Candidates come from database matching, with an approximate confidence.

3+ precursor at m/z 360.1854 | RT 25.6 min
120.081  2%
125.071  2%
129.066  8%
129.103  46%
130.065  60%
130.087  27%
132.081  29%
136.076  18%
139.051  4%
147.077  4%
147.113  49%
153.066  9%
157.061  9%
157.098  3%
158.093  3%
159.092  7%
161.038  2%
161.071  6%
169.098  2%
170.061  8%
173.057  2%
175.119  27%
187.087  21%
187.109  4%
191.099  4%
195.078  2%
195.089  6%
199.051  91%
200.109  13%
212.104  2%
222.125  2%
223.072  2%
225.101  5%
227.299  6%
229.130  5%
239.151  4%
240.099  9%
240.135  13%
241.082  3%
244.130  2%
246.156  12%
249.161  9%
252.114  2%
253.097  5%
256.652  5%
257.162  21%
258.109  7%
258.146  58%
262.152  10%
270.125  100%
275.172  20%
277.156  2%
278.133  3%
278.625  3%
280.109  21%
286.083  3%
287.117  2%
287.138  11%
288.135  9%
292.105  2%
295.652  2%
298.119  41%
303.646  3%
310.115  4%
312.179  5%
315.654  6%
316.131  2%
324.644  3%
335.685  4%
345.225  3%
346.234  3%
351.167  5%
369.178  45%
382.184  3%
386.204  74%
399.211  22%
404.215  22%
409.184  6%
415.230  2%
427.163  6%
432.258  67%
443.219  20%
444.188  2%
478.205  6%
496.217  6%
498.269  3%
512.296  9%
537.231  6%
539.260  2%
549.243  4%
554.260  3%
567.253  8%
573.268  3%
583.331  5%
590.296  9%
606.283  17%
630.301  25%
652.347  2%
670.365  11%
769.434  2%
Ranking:
- HGN(deam)VSALHSR 0.90
Molecular formula: C44H71N17O15; Monoisotopic mass: 1077.5316 Da; Share of listed intensity explained: 13%; Cleavages seen: 8 of 9; Measured neutral mass: 1077.534 Da; Residues the ladder does not order: H1-G2
Fragment ions: 158.093: y_1-17; 175.119: y_1; 195.089: b_2; 200.109: y_3^2+; 240.099: b_5-17^2+; 256.652: y_4^2+; 262.152: y_2; 292.105: b_3-18; 310.115: b_3; 335.685: y_6^2+; 382.184: y_3-17; 399.211: y_3; 409.184: b_4; 478.205: b_5-18; 496.217: b_5; 512.296: y_4; 539.260: a_6; 549.243: b_6-18; 567.253: b_6; 583.331: y_5; 670.365: y_6; 769.434: y_7

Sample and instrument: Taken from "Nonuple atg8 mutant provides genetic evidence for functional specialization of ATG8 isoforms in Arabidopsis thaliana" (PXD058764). The analysed material came from Arabidopsis thaliana. Experimental condition: strain: Col-0; material: seedlings, 7-day-old; extract: streptavidin pull-down of biotinylated proteins, on-bead trypsin digest. The protein sample was treated with trypsin for digestion. The mass spectrometer used was Orbitrap Exploris 480, with HCD as the fragmentation method.